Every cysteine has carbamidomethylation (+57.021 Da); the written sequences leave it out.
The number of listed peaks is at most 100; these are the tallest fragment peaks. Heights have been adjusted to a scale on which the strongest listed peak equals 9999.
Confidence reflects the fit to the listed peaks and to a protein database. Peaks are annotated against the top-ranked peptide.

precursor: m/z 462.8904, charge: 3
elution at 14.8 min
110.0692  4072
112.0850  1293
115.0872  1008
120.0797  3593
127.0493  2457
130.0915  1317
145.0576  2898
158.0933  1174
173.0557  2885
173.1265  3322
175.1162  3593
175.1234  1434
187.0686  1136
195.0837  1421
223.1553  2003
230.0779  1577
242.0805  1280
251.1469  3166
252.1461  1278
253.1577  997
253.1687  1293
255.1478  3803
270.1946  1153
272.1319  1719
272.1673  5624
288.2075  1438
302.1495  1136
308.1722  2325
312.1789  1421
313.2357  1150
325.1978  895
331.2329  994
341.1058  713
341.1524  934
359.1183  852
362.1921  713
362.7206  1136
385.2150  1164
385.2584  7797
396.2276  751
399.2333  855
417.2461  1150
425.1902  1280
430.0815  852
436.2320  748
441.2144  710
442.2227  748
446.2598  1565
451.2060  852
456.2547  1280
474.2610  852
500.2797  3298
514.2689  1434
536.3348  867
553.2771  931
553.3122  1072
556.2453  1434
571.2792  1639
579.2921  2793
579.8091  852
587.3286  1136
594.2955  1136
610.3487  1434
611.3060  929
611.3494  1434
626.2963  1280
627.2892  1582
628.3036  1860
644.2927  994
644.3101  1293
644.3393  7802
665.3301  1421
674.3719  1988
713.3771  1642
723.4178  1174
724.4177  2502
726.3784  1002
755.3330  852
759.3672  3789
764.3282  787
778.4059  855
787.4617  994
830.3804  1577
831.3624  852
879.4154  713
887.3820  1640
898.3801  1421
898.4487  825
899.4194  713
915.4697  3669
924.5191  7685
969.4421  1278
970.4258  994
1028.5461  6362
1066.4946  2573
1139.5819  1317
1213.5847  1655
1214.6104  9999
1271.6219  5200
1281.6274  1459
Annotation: y1 +R at 175.1162; y2 +P at 272.1673; y3 +L at 385.2584; y4 +D at 500.2797; y5 +S at 587.3286; y6 +G at 644.3393; y7 +N(+0.98) at 759.3672; y8 +R at 915.4697; y9 +I at 1028.5461; y10^2 +E at 579.2921; y11 +G at 1214.6104; y12 +G at 1271.6219; b2 +DG at 173.0557; b3 +G at 230.0779; b4 +E at 359.1183; b6 +IR at 628.3036; b9 +N(+0.98)GS at 887.3820; y1-NH3 at 158.0933; y2-NH3 at 255.1478; y6-NH3 at 627.2892; y8-NH3 at 898.4487; y10-H2O at 1139.5819; b4-H2O at 341.1058; a2 at 145.0576; int. GE at 187.0686; int. IR at 270.1946; int. RN(+0.98) at 272.1319; int. IRN(+0.98) at 385.2150; int. EIR at 399.2333; int. GEIR at 456.2547; int. EIRN(+0.98) at 514.2689; immonium R-NH3 at 112.0850
Candidate: DGGEIRN(+0.98)GSDLPR 99%
Mods: deamidation on N7 | Chemical formula: C55H91N19O23 | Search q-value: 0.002 | Observed mass: 1385.649 Da | Stretches of unproven order: none

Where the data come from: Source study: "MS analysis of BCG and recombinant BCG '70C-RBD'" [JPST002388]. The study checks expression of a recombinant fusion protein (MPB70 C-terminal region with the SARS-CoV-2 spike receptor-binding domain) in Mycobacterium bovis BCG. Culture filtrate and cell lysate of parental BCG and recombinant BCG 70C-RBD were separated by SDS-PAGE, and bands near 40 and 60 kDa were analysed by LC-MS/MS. Experimental condition: organism: Mycobacterium bovis BCG; medium: Sauton medium; extract: SDS-PAGE gel band, in-gel trypsin digest. Proteins were subjected to digestion with trypsin. Instrument for these spectra: TripleTOF 5600.